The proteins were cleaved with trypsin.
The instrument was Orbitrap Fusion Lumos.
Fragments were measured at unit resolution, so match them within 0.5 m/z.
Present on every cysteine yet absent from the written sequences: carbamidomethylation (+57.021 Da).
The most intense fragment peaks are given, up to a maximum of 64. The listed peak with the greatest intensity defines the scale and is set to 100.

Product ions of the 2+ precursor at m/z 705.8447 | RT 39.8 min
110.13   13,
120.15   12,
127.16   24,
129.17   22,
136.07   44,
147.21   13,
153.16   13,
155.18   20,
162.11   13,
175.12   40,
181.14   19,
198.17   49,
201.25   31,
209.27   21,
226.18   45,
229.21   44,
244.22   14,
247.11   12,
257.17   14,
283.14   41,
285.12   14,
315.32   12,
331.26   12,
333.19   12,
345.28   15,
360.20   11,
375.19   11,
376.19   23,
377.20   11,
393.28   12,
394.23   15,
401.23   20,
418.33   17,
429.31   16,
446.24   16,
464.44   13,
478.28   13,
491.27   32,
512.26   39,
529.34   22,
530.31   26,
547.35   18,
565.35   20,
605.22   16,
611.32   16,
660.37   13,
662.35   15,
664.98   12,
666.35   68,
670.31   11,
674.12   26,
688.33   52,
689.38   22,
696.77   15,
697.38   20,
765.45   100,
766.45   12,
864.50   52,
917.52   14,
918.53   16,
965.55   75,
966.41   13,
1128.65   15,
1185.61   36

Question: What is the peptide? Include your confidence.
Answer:
1. (+26.02)-QAGYTVVTTSSDR (fairly high)

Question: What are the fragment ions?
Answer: {"a1": 127.16, "immonium Y": 136.07, "b1": 155.18, "y1": 175.12, "a2": 198.17, "b2": 226.18, "b3": 283.14, "y3-17": 360.20, "y3": 377.20, "a4": 418.33, "b4-17": 429.31, "b4": 446.24, "b5-18": 529.34, "b5-17": 530.31, "b5": 547.35, "y5": 565.35, "y6": 666.35, "prec-18^2": 696.77, "y7": 765.45, "y7+i": 766.45, "y8": 864.50, "y9": 965.55, "y9+i": 966.41, "y10": 1128.65, "y11": 1185.61}

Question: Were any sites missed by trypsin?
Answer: None were missed.

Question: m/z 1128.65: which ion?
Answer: The peak at m/z 1128.65 comes from y10, that is, the last 10 residues (YTVVTTSSDR), charge 1+.

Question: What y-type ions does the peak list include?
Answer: y1, y3, y5, y6, y7, y8, y9, y10 and y11.

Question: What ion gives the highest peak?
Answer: The ion y7 gives the peak at m/z 765.45; it corresponds to the last 7 residues (VTTSSDR), charge 1+.